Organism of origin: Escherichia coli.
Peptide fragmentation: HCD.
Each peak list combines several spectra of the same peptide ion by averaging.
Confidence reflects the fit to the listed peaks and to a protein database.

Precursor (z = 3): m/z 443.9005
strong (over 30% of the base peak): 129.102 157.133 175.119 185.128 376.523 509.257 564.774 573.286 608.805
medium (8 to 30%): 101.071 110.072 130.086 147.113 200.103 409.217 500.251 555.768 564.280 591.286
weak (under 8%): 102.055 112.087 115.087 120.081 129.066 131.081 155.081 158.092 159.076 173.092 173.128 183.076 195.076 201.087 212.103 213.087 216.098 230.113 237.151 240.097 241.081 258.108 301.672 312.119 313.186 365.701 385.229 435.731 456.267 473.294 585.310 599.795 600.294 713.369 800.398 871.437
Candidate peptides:
#1 LAQEASQEAARR, firm
Modified residues: none | Chemical formula: C53H92N20O20 | Residues the ladder does not order: E4-A5, A9-R11
Ion assignments: y11++ at 608.805, y10++ at 573.286, y9++ at 509.257, a2+ at 157.133, y10-NH3++ at 564.774, y1+ at 175.119, b2+ at 185.128, imm Q at 101.071, y7++ at 409.217, y10-H2O++ at 564.280, internal AQ at 200.103, y9-H2O++ at 500.251, imm R-NH3 at 112.087, y6++ at 365.701, internal EA-H2O at 183.076, y5-NH3+ at 585.310, internal QE at 258.108, b6+ at 600.294, y4-NH3+ at 456.267, internal EA-CO at 173.092, b3+ at 313.186, internal EA at 201.087, imm E at 102.055, y4+ at 473.294, y4++ at 237.151, y7-NH3+ at 800.398, y8-H2O++ at 435.731, y11-H2O++ at 599.795, internal QE-H2O at 240.097, y8-NH3+ at 871.437, internal QE-CO at 230.113, y3-NH3+ at 385.229, y1-NH3+ at 158.092, internal AS-CO at 131.081, y6-NH3+ at 713.369, internal AS at 159.076, y5++ at 301.672, internal SQ at 216.098